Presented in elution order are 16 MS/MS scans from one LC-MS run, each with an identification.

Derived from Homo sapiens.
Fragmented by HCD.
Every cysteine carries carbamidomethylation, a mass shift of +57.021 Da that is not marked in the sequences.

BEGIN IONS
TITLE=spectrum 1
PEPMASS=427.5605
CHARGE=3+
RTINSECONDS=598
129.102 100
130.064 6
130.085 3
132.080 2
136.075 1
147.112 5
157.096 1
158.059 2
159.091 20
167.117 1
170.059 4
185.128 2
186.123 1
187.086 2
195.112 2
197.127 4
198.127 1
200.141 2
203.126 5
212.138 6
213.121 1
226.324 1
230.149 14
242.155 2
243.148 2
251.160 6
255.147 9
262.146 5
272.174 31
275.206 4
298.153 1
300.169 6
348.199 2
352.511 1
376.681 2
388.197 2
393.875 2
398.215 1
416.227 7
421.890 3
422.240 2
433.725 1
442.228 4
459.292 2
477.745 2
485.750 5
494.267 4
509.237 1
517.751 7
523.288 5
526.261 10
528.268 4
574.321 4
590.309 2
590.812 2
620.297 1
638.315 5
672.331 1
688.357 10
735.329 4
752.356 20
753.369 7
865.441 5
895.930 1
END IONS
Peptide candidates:
1) TKWINDTM[Oxidation]KK, probability 99%
Mods: oxidation on M8
Chemical formula: C56H93N15O17S
Precursor error: +0.2 ppm
Source protein: Kallikrein-7 (KLK7, P49862)
Neutral mass: 1279.660 Da
Fragment ions: 147.112 [y(1) +K] | 275.206 [y(2) +K] | 422.240 [y(3) +M[Oxidation]] | 523.288 [y(4) +T] | 262.146 [y(4)++] | 638.315 [y(5) +D] | 752.356 [y(6) +N] | 376.681 [y(6)++] | 865.441 [y(7) +I] | 526.261 [y(8)++ +W] | 590.309 [y(9)++ +K] | 393.875 [y(9)+++] | 230.149 [b(2) +TK] | 416.227 [b(3) +W] | 129.102 [y(1)-H2O] | 130.085 [y(1)-NH3] | 459.292 [y(4)-CH4SO] | 620.297 [y(5)-H2O] | 688.357 [y(6)-CH4SO] | 735.329 [y(6)-NH3] | 494.267 [y(8)-CH4SO++] | 517.751 [y(8)-NH3++] | 212.138 [b(2)-H2O] | 213.121 [b(2)-NH3] | 398.215 [b(3)-H2O] | 159.091 [imm(W)] | 590.812 [y(9)++ M+1]

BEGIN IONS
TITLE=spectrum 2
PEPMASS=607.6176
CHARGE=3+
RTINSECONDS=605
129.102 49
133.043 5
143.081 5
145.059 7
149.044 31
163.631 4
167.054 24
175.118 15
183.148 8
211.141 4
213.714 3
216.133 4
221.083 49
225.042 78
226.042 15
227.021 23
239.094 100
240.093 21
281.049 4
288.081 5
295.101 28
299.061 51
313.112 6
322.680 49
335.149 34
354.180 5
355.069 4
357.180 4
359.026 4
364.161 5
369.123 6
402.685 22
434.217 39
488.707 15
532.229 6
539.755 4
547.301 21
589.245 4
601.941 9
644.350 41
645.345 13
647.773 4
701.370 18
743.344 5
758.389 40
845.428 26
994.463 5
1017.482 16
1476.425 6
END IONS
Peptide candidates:
1) SKKNACN[Deamidated]GDSGGPLVCR, probability 85%
2) SKKN[Deamidated]ACNGDSGGPLVCR, probability 15%
Too few site-determining ions to place the modification firmly.
Mods: deamidation on N7
Chemical formula: C71H121N25O27S2
Precursor error: +0.2 ppm
Source protein: Kallikrein-7 (KLK7, P49862)
Neutral mass: 1819.831 Da
Fragment ions for the first candidate: 175.118 [y(1) +R] | 335.149 [y(2) +C] | 434.217 [y(3) +V] | 547.301 [y(4) +L] | 644.350 [y(5) +P] | 322.680 [y(5)++] | 701.370 [y(6) +G] | 758.389 [y(7) +G] | 845.428 [y(8) +S] | 1017.482 [y(10) +GD] | 216.133 [b(2) +SK] | 402.685 [b(7)++] | 488.707 [b(9)++ +GD] | 532.229 [b(10)++ +S] | 589.245 [b(12)++ +GG] | 601.941 [parent-NH3+++] | 288.081 [internal N[Deamidated]GD] | 133.043 [imm(C(cam))]

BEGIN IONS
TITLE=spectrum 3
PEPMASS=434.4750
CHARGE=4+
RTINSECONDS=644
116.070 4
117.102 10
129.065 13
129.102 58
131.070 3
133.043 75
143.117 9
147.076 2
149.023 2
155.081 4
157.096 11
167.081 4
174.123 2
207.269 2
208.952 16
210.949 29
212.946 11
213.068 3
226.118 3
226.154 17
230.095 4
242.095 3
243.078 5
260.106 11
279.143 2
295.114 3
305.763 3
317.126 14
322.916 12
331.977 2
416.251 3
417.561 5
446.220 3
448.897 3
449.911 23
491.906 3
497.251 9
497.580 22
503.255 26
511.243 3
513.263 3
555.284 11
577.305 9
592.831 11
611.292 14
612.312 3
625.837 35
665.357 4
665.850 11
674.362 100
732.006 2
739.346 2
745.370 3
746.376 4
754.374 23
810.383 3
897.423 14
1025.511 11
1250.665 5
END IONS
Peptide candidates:
1) AGVCPPKKSAQCLRY, probability 99%
Mods: only the fixed ones
Chemical formula: C74H123N23O21S2
Precursor error: +0.2 ppm
Source protein: Antileukoproteinase (SLPI, P03973)
Neutral mass: 1733.871 Da
Fragment ions: 611.292 [y(4)] | 739.346 [y(5) +Q] | 810.383 [y(6) +A] | 897.423 [y(7) +S] | 1025.511 [y(8) +K] | 513.263 [y(8)++] | 577.305 [y(9)++ +K] | 1250.665 [y(10) +P] | 625.837 [y(10)++] | 417.561 [y(10)+++] | 674.362 [y(11)++ +P] | 449.911 [y(11)+++] | 754.374 [y(12)++ +C] | 503.255 [y(12)+++] | 555.284 [y(14)+++ +GV] | 129.065 [b(2) +AG] | 665.357 [y(11)-H2O++] | 665.850 [y(11)-NH3++] | 745.370 [y(12)-H2O++] | 129.102 [internal GV-CO] | 157.096 [internal GV] | 226.154 [internal PK] | 260.106 [internal VC] | 317.126 [internal GVC] | 133.043 [imm(C(cam))]

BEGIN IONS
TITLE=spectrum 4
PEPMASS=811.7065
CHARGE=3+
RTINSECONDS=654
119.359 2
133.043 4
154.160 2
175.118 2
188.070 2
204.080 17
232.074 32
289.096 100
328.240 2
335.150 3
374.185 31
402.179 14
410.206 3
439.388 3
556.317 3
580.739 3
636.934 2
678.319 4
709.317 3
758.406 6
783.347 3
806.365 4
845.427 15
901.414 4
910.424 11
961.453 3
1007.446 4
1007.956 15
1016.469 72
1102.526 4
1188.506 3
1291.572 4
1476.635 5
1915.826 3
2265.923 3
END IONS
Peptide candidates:
1) CAGIPDSKKNACNGDSGGPLVCR, probability 90%
Mods: only the fixed ones
Chemical formula: C96H161N33O35S3
Precursor error: -0.8 ppm
Source protein: Kallikrein-7 (KLK7, P49862)
Neutral mass: 2432.098 Da
Fragment ions: 175.118 [y(1) +R] | 335.150 [y(2) +C] | 758.406 [y(7)] | 845.427 [y(8) +S] | 1476.635 [y(14)] | 910.424 [y(17)++ +SKK] | 1016.469 [y(19)++ +PD] | 232.074 [b(2) +CA] | 289.096 [b(3) +G] | 402.179 [b(4) +I] | 901.414 [y(17)-H2O++] | 1007.956 [y(19)-NH3++] | 133.043 [a(1)] | 204.080 [a(2)] | 374.185 [a(4)]

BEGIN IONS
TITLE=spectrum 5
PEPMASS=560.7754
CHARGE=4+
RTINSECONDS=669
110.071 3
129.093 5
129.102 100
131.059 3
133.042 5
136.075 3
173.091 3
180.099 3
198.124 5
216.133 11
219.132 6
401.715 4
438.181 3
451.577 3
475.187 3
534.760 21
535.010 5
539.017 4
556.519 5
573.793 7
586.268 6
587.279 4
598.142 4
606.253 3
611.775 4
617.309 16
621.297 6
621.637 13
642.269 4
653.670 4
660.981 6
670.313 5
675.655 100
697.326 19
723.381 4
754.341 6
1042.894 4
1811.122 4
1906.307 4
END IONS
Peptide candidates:
1) SKYRTPNCSQYRLPGCPR, probability 90%
Mods: only the fixed ones
Chemical formula: C94H150N32O28S2
Precursor error: -0.6 ppm
Source protein: Serine protease inhibitor Kazal-type 2 (SPINK2, P20155)
Neutral mass: 2239.072 Da
Fragment ions: 586.268 [y(5)] | 573.793 [y(9)++] | 617.309 [y(10)++ +S] | 697.326 [y(11)++ +C] | 754.341 [y(12)++ +N] | 621.297 [y(15)+++ +RTP] | 675.655 [y(16)+++ +Y] | 539.017 [y(17)++++ +K] | 216.133 [b(2) +SK] | 611.775 [b(10)++] | 198.124 [b(2)-H2O] | 556.519 [parent-NH3++++] | 133.042 [imm(C(cam))] | 136.075 [imm(Y)] | 621.637 [y(15)+++ M+1]

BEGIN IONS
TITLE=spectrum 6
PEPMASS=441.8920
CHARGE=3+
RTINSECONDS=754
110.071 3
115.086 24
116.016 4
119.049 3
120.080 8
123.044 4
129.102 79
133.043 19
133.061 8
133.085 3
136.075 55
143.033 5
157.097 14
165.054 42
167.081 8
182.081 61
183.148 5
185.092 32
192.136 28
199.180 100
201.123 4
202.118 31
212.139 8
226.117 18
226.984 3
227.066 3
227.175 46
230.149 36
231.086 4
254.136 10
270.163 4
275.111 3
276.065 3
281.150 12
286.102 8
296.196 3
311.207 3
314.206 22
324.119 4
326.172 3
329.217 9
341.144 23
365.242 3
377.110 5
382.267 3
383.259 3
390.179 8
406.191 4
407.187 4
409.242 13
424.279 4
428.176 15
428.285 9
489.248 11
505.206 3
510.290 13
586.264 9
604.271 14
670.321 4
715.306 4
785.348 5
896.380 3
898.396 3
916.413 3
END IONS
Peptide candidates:
1) LISPQDCTKVY, probability 99%
Mods: only the fixed ones
Chemical formula: C58H94N14O19S
Precursor error: +0.1 ppm
Source protein: Kallikrein-7 (KLK7, P49862)
Neutral mass: 1322.654 Da
Fragment ions: 182.081 [y(1) +Y] | 281.150 [y(2) +V] | 409.242 [y(3) +K] | 510.290 [y(4) +T] | 670.321 [y(5) +C] | 785.348 [y(6) +D] | 227.175 [b(2) +LI] | 314.206 [b(3) +S] | 896.380 [y(7)-NH3] | 296.196 [b(3)-H2O] | 898.396 [b(8)-NH3] | 199.180 [a(2)] | 311.207 [internal TKV-H2O] | 329.217 [internal TKV] | 341.144 [internal PQD] | 377.110 [internal DCT] | 390.179 [internal CTK] | 428.176 [internal SPQD] | 489.248 [internal CTKV] | 505.206 [internal DCTK] | 133.043 [imm(C(cam))] | 136.075 [imm(Y)]

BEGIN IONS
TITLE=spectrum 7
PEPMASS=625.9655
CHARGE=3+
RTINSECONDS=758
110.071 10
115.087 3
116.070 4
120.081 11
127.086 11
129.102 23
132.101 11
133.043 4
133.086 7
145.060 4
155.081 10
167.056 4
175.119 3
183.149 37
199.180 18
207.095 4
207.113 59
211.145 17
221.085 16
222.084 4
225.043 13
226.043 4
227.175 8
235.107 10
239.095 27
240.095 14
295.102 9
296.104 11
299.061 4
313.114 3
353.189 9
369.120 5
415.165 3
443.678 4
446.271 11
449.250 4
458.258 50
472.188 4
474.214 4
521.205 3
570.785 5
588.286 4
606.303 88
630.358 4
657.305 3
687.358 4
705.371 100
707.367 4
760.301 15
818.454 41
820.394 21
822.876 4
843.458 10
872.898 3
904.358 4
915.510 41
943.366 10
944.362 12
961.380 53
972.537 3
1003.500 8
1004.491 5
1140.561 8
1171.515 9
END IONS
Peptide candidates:
1) KNACNGDSGGPLVCRGTL, probability 99%
Mods: only the fixed ones
Chemical formula: C74H126N26O27S2
Precursor error: +1.0 ppm
Source protein: Kallikrein-7 (KLK7, P49862)
Neutral mass: 1874.875 Da
Fragment ions: 132.101 [y(1) +L] | 446.271 [y(4) +RGT] | 606.303 [y(5) +C] | 705.371 [y(6) +V] | 353.189 [y(6)++] | 818.454 [y(7) +L] | 915.510 [y(8) +P] | 458.258 [y(8)++] | 972.537 [y(9) +G] | 474.214 [b(4)] | 760.301 [b(7) +NGD] | 904.358 [b(9) +SG] | 961.380 [b(10) +G] | 1171.515 [b(12) +PL] | 872.898 [b(17)++] | 588.286 [y(5)-H2O] | 687.358 [y(6)-H2O] | 449.250 [y(8)-H2O++] | 415.165 [b(8)-H2O++] | 443.678 [b(9)-H2O++] | 943.366 [b(10)-H2O] | 472.188 [b(10)-H2O++] | 521.205 [b(11)-NH3++] | 127.086 [internal GP-CO] | 145.060 [internal SG] | 155.081 [internal GP] | 183.149 [internal PL-CO] | 211.145 [internal PL] | 133.043 [imm(C(cam))]

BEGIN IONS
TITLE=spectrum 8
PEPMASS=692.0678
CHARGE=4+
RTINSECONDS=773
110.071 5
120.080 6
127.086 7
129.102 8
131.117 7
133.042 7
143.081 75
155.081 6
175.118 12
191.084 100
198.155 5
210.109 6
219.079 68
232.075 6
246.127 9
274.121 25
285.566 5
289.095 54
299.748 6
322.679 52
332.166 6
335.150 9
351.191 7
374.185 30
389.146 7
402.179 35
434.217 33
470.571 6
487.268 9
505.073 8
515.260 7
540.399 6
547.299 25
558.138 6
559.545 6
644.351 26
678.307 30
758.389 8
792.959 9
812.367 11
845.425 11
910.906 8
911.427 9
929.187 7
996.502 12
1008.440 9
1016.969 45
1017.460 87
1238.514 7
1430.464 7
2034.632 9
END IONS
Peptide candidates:
1) SMLCAGIPDSKKNACN[Deamidated]GDSGGPLVCR, probability 85%
2) SMLCAGIPDSKKN[Deamidated]ACNGDSGGPLVCR, probability 10%
Too few site-determining ions to place the modification firmly.
Mods: deamidation on N16
Chemical formula: C110H185N35O40S4
Precursor error: +0.7 ppm
Source protein: Kallikrein-7 (KLK7, P49862)
Neutral mass: 2764.242 Da
Fragment ions for the first candidate: 175.118 [y(1) +R] | 335.150 [y(2) +C] | 434.217 [y(3) +V] | 547.299 [y(4) +L] | 644.351 [y(5) +P] | 322.679 [y(5)++] | 351.191 [y(6)++ +G] | 758.389 [y(7) +G] | 845.425 [y(8) +S] | 1017.460 [y(10) +GD] | 910.906 [y(17)++] | 1016.969 [y(19)++ +PD] | 678.307 [y(19)+++] | 219.079 [b(2) +SM] | 332.166 [b(3) +L] | 1008.440 [y(19)-NH3++] | 812.367 [b(8)-H2O] | 191.084 [a(2)] | 127.086 [internal GP-CO] | 155.081 [internal GP] | 232.075 [internal CA] | 246.127 [internal LC-CO] | 274.121 [internal LC] | 289.095 [internal CAG] | 402.179 [internal LCAG] | 133.042 [imm(C(cam))]

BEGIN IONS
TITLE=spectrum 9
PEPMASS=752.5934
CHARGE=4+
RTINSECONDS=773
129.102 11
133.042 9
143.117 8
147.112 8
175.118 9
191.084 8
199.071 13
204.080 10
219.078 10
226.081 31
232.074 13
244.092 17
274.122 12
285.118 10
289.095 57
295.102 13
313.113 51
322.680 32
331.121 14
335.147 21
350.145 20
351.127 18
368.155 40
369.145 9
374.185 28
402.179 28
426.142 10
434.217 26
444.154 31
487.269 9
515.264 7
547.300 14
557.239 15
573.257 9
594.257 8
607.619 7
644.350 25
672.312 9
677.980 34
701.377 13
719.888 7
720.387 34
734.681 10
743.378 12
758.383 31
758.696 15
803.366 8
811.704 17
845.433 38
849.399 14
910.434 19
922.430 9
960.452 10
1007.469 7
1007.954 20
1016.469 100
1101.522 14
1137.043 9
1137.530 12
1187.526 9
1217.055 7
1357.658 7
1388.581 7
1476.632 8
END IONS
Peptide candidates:
1) ENSMLCAGIPDSKKNACNGDSGGPLVCR, probability 99%
Mods: only the fixed ones
Chemical formula: C119H199N39O44S4
Precursor error: +1.0 ppm
Source protein: Kallikrein-7 (KLK7, P49862)
Neutral mass: 3006.344 Da
Fragment ions: 175.118 [y(1) +R] | 335.147 [y(2) +C] | 434.217 [y(3) +V] | 547.300 [y(4) +L] | 644.350 [y(5) +P] | 322.680 [y(5)++] | 701.377 [y(6) +G] | 845.433 [y(8) +SG] | 960.452 [y(9) +D] | 1476.632 [y(14)] | 910.434 [y(17)++ +SKK] | 1016.469 [y(19)++ +PD] | 677.980 [y(19)+++] | 1101.522 [y(21)++ +GI] | 734.681 [y(21)+++] | 1137.043 [y(22)++ +A] | 1217.055 [y(23)++ +C] | 811.704 [y(23)+++] | 849.399 [y(24)+++ +L] | 244.092 [b(2) +EN] | 331.121 [b(3) +S] | 1007.469 [y(19)-H2O++] | 1007.954 [y(19)-NH3++] | 226.081 [b(2)-H2O] | 313.113 [b(3)-H2O] | 444.154 [b(4)-H2O] | 557.239 [b(5)-H2O] | 191.084 [internal SM-CO] | 204.080 [internal CA-CO] | 219.078 [internal SM] | 232.074 [internal CA] | 274.122 [internal LC] | 289.095 [internal CAG] | 402.179 [internal LCAG] | 133.042 [imm(C(cam))]

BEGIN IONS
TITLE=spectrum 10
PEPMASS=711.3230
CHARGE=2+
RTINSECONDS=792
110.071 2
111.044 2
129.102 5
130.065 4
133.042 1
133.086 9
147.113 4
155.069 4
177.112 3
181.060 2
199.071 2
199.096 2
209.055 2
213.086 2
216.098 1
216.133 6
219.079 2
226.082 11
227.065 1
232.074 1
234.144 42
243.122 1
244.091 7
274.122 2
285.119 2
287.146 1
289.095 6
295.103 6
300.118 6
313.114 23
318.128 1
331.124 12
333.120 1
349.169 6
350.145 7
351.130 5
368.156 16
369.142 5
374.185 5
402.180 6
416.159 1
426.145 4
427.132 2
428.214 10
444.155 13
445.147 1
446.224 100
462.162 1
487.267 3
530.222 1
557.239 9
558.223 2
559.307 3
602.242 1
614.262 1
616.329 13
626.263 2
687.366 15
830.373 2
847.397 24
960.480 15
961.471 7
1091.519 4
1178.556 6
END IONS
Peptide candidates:
1) ENSMLCAGIPDSK, probability 99%
Mods: only the fixed ones
Chemical formula: C57H96N16O22S2
Precursor error: -0.8 ppm
Source protein: Kallikrein-7 (KLK7, P49862)
Neutral mass: 1420.631 Da
Fragment ions: 147.113 [y(1) +K] | 234.144 [y(2) +S] | 349.169 [y(3) +D] | 446.224 [y(4) +P] | 559.307 [y(5) +I] | 616.329 [y(6) +G] | 687.366 [y(7) +A] | 847.397 [y(8) +C] | 960.480 [y(9) +L] | 1091.519 [y(10) +M] | 1178.556 [y(11) +S] | 244.091 [b(2) +EN] | 331.124 [b(3) +S] | 462.162 [b(4) +M] | 129.102 [y(1)-H2O] | 216.133 [y(2)-H2O] | 428.214 [y(4)-H2O] | 830.373 [y(8)-NH3] | 226.082 [b(2)-H2O] | 227.065 [b(2)-NH3] | 313.114 [b(3)-H2O] | 444.155 [b(4)-H2O] | 557.239 [b(5)-H2O] | 558.223 [b(5)-NH3] | 216.098 [a(2)] | 213.086 [internal PD] | 219.079 [internal SM] | 232.074 [internal CA] | 274.122 [internal LC] | 289.095 [internal CAG] | 300.118 [internal PDS] | 333.120 [internal NSM] | 402.180 [internal LCAG] | 133.042 [imm(C(cam))]

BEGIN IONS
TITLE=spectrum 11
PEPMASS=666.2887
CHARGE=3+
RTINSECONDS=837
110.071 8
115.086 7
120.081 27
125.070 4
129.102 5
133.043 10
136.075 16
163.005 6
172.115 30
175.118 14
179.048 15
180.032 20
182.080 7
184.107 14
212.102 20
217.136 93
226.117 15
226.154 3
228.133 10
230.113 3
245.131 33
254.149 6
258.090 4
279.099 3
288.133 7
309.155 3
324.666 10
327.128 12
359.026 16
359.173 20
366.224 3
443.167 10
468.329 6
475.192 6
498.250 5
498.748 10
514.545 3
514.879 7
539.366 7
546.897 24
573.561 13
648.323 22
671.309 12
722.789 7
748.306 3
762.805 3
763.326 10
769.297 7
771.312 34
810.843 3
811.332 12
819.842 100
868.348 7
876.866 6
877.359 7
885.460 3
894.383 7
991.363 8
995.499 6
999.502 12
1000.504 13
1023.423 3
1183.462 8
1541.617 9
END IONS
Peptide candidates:
1) MLNPPNFCEMDGQCKR, probability 99%
Mods: only the fixed ones
Chemical formula: C81H129N25O26S4
Precursor error: +1.0 ppm
Source protein: Antileukoproteinase (SLPI, P03973)
Neutral mass: 1995.844 Da
Fragment ions: 175.118 [y(1) +R] | 648.323 [y(5)] | 324.666 [y(5)++] | 894.383 [y(7) +MD] | 1023.423 [y(8) +E] | 1183.462 [y(9) +C] | 722.789 [y(11)++ +NF] | 1541.617 [y(12) +P] | 771.312 [y(12)++] | 819.842 [y(13)++ +P] | 546.897 [y(13)+++] | 876.866 [y(14)++ +N] | 245.131 [b(2) +ML] | 359.173 [b(3) +N] | 877.359 [y(7)-NH3] | 762.805 [y(12)-NH3++] | 810.843 [y(13)-H2O++] | 811.332 [y(13)-NH3++] | 868.348 [y(14)-NH3++] | 217.136 [a(2)] | 184.107 [internal NP-CO] | 212.102 [internal NP] | 228.133 [internal LN] | 309.155 [internal NPP] | 120.081 [imm(F)] | 133.043 [imm(C(cam))]
Likely co-fragmented peptide: RVVIACEGNPQVPVHFDG (3+), giving 468.329 [b(4)] | 475.192 [y(4)] | 539.366 [b(5)] | 671.309 [y(6)] | 885.460 [b(8)] | 999.502 [b(9)]

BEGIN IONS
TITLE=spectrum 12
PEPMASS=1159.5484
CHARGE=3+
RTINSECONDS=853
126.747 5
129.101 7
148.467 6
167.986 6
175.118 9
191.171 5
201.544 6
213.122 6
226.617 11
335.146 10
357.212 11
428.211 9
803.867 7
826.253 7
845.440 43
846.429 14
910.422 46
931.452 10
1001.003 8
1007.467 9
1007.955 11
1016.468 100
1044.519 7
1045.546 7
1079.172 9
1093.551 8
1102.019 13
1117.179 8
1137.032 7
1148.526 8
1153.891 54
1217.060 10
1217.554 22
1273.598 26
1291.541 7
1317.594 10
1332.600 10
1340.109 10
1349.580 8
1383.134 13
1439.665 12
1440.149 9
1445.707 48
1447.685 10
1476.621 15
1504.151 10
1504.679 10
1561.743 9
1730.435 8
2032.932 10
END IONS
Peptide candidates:
1) KDLLENSMLCAGIPDSKKNACNGDSGGPLVCR, probability 90%
Mods: only the fixed ones
Chemical formula: C141H238N44O50S4
Precursor error: -2.4 ppm
Source protein: Kallikrein-7 (KLK7, P49862)
Neutral mass: 3475.623 Da
Fragment ions: 175.118 [y(1) +R] | 335.146 [y(2) +C] | 845.440 [y(8)] | 1291.541 [y(12)] | 1476.621 [y(14) +NA] | 910.422 [y(17)++ +SKK] | 1016.468 [y(19)++ +PD] | 1137.032 [y(22)++ +AGI] | 1217.060 [y(23)++ +C] | 1273.598 [y(24)++ +L] | 1439.665 [y(27)++ +NSM] | 1504.151 [y(28)++ +E] | 357.212 [b(3) +KDL] | 931.452 [b(8)] | 1044.519 [b(9) +L] | 1445.707 [b(13)] | 1001.003 [b(18)++] | 1093.551 [b(20)++ +NA] | 1007.467 [y(19)-H2O++] | 1007.955 [y(19)-NH3++] | 1153.891 [parent-NH3+++] | 428.211 [internal PDSK] | 1217.554 [y(23)++ M+1]

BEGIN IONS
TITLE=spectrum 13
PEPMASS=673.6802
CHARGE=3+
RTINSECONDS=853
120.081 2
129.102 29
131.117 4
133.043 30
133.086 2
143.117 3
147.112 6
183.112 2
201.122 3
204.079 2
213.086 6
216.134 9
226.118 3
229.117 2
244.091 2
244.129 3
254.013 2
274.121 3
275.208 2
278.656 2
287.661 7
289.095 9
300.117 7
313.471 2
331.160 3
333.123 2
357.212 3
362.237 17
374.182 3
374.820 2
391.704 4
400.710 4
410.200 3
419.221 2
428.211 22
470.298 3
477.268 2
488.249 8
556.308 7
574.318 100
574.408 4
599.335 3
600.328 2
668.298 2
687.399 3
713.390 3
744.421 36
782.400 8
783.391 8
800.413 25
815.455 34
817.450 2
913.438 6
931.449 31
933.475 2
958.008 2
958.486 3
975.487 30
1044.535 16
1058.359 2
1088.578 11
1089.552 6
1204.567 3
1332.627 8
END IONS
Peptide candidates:
1) KDLLENSMLCAGIPDSKK, probability 99%
Mods: only the fixed ones
Chemical formula: C85H147N23O29S2
Precursor error: +0.6 ppm
Source protein: Kallikrein-7 (KLK7, P49862)
Neutral mass: 2018.019 Da
Fragment ions: 147.112 [y(1) +K] | 275.208 [y(2) +K] | 362.237 [y(3) +S] | 477.268 [y(4) +D] | 574.318 [y(5) +P] | 287.661 [y(5)++] | 687.399 [y(6) +I] | 744.421 [y(7) +G] | 815.455 [y(8) +A] | 975.487 [y(9) +C] | 488.249 [y(9)++] | 1088.578 [y(10) +L] | 244.129 [b(2) +KD] | 357.212 [b(3) +L] | 470.298 [b(4) +L] | 599.335 [b(5) +E] | 713.390 [b(6) +N] | 800.413 [b(7) +S] | 400.710 [b(7)++] | 931.449 [b(8) +M] | 1044.535 [b(9) +L] | 1204.567 [b(10) +C] | 1332.627 [b(12) +AG] | 129.102 [y(1)-H2O] | 556.308 [y(5)-H2O] | 278.656 [y(5)-H2O++] | 226.118 [b(2)-H2O] | 782.400 [b(7)-H2O] | 783.391 [b(7)-NH3] | 391.704 [b(7)-H2O++] | 913.438 [b(8)-H2O] | 216.134 [a(2)] | 201.122 [internal DL-CO] | 213.086 [internal PD] | 229.117 [internal DL] | 244.091 [internal EN] | 274.121 [internal LC] | 289.095 [internal CAG] | 300.117 [internal PDS] | 331.160 [internal DSK] | 333.123 [internal NSM] | 428.211 [internal PDSK] | 133.043 [imm(C(cam))]

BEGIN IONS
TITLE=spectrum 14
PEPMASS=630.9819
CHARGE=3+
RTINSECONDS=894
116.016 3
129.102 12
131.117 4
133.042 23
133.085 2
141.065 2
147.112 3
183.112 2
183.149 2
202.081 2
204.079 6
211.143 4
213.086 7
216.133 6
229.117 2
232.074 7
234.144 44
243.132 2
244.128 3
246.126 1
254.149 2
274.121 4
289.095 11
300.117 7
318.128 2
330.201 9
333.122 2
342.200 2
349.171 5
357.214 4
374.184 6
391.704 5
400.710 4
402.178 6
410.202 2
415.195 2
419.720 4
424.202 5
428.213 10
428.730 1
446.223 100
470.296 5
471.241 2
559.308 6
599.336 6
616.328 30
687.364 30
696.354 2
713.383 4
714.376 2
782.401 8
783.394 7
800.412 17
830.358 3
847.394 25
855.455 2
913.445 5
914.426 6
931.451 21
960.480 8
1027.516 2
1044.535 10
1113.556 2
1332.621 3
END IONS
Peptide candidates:
1) KDLLENSMLCAGIPDSK, probability 99%
Mods: only the fixed ones
Chemical formula: C79H135N21O28S2
Precursor error: +0.6 ppm
Source protein: Kallikrein-7 (KLK7, P49862)
Neutral mass: 1889.924 Da
Fragment ions: 147.112 [y(1) +K] | 234.144 [y(2) +S] | 349.171 [y(3) +D] | 446.223 [y(4) +P] | 559.308 [y(5) +I] | 616.328 [y(6) +G] | 687.364 [y(7) +A] | 847.394 [y(8) +C] | 424.202 [y(8)++] | 960.480 [y(9) +L] | 244.128 [b(2) +KD] | 357.214 [b(3) +L] | 470.296 [b(4) +L] | 599.336 [b(5) +E] | 713.383 [b(6) +N] | 800.412 [b(7) +S] | 400.710 [b(7)++] | 931.451 [b(8) +M] | 1044.535 [b(9) +L] | 1332.621 [b(12) +CAG] | 129.102 [y(1)-H2O] | 428.213 [y(4)-H2O] | 415.195 [y(8)-H2O++] | 696.354 [b(6)-NH3] | 782.401 [b(7)-H2O] | 391.704 [b(7)-H2O++] | 913.445 [b(8)-H2O] | 914.426 [b(8)-NH3] | 1027.516 [b(9)-NH3] | 216.133 [a(2)] | 183.149 [internal IP-CO] | 202.081 [internal NS] | 204.079 [internal CA-CO] | 211.143 [internal IP] | 213.086 [internal PD] | 229.117 [internal DL] | 232.074 [internal CA] | 243.132 [internal LE] | 246.126 [internal LC-CO] | 274.121 [internal LC] | 289.095 [internal CAG] | 300.117 [internal PDS] | 333.122 [internal NSM] | 342.200 [internal DLL] | 402.178 [internal LCAG] | 471.241 [internal DLLE] | 133.042 [imm(C(cam))]

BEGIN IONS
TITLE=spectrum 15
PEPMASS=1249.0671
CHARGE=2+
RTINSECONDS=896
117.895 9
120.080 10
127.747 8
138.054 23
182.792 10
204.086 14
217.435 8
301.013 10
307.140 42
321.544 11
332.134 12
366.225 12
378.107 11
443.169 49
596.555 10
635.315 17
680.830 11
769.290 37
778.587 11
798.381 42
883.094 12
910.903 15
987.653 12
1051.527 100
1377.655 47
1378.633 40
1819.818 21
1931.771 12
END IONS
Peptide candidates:
1) VSWGTFPCGQPNDPGVYTQVCK, probability 90%
Mods: only the fixed ones
Chemical formula: C110H161N29O34S2
Precursor error: -0.2 ppm
Source protein: Kallikrein-7 (KLK7, P49862)
Neutral mass: 2496.120 Da
Fragment ions: 307.140 [y(2) +CK] | 635.315 [y(5) +TQV] | 798.381 [y(6) +Y] | 1051.527 [y(9) +PGV] | 1377.655 [y(12) +PND] | 1819.818 [y(16)] | 443.169 [internal PCGQ] | 120.080 [imm(F)]

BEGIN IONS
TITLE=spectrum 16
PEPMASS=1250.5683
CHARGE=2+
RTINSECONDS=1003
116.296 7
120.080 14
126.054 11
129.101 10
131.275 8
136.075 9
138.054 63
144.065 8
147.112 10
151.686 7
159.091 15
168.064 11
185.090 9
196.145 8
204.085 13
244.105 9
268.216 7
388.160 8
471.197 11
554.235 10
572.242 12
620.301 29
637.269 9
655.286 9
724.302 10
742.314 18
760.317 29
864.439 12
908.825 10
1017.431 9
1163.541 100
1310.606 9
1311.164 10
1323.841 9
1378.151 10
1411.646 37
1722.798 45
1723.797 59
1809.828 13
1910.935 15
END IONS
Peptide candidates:
1) SGWGTTTSPDVTFPSDLMCVDVK, probability 90%
Mods: only the fixed ones
Chemical formula: C108H166N26O38S2
Precursor error: -3.1 ppm
Source protein: Kallikrein-7 (KLK7, P49862)
Neutral mass: 2499.122 Da
Fragment ions: 147.112 [y(1) +K] | 620.301 [y(5)] | 1163.541 [y(10)] | 1310.606 [y(11) +F] | 1411.646 [y(12) +T] | 1722.798 [y(15) +PDV] | 1809.828 [y(16) +S] | 388.160 [b(4)] | 129.101 [y(1)-H2O] | 471.197 [b(5)-H2O] | 572.242 [b(6)-H2O] | 760.317 [b(8)-H2O] | 185.090 [internal SP] | 244.105 [internal GW] | 120.080 [imm(F)] | 159.091 [imm(W)] | 1723.797 [y(15) M+1]